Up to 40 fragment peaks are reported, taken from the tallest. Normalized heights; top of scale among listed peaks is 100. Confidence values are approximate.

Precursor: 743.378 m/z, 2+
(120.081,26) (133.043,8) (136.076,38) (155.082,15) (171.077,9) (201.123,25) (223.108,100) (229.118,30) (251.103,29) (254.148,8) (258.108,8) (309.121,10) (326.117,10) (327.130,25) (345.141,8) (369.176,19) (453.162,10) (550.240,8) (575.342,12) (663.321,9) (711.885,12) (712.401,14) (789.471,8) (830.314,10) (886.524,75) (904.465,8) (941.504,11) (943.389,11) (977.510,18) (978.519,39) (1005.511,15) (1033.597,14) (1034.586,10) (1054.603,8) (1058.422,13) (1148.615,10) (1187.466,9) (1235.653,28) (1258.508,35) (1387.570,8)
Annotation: 120.081 F immonium | 136.076 Y immonium | 201.123 SI internal | 223.108 a2 | 229.118 LD internal | 251.103 b2 | 453.162 b4 | 575.342 y5 | 789.471 y7 | 886.524 y8 | 1033.597 y9 | 1148.615 y10 | 1235.653 y11
Sequence: SYSDFPTILDSIK
Probability correct: 99%
Other candidates: none
Modified residues: none
Monoisotopic mass: 1484.7399 Da
Matched intensity: 53%
Bond coverage: 6 of 12
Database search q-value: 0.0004
Observed mass: 1484.741 Da
Order taken from the database: S1-Y2, T7-I8, L9-K13

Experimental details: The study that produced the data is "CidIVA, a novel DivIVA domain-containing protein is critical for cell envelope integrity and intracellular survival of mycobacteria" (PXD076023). Conditions of this sample: organism: Mycobacterium smegmatis; material: cell lysate immunoprecipitate; treatment: anti-FLAG pull-down; time: 12 h growth. Digestion enzyme: trypsin. Acquisition: HCD on orbitrap.